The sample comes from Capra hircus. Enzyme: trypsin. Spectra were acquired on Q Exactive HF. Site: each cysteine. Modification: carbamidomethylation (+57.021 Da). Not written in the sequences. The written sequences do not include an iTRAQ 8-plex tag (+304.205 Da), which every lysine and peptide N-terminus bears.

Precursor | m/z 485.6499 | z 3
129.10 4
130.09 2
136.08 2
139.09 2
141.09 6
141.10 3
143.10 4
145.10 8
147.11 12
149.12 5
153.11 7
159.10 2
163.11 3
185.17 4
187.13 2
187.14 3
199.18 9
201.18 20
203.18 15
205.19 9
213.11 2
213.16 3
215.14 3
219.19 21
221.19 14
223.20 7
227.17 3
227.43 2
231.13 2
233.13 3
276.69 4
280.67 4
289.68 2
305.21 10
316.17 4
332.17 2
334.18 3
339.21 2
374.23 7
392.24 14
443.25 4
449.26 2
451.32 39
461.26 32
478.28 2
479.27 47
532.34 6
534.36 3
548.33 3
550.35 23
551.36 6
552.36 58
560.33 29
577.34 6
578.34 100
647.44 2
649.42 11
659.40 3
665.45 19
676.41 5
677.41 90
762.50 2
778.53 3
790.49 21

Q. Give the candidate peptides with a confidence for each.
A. SSVVIITK
ID confidence: 99%

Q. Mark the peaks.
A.
m/z 185.17: int(VI-CO)
m/z 199.18: int(II-CO)
m/z 213.16: int(VI)
m/z 227.17: int(II)
m/z 276.69: y2++
m/z 392.24: b1
m/z 451.32: y1
m/z 461.26: b2-H2O
m/z 479.27: b2
m/z 534.36: y2-H2O
m/z 550.35: a3
m/z 552.36: y2
m/z 560.33: b3-H2O
m/z 578.34: b3
m/z 647.44: y3-H2O
m/z 649.42: a4
m/z 659.40: b4-H2O
m/z 665.45: y3
m/z 677.41: b4
m/z 762.50: a5
m/z 778.53: y4
m/z 790.49: b5

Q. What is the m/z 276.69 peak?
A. The peak at m/z 276.69 belongs to y2++, i.e. the last 2 residues (TK), charge 2+.

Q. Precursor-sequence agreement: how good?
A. By calculation the m/z is 485.6516, which means an error of -3.5 ppm.

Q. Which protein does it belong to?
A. Phosphopantothenate--cysteine ligase (PPCS, A0A452FQX0), residues 265 to 272.

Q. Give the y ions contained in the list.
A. y1, y2, y3 and y4.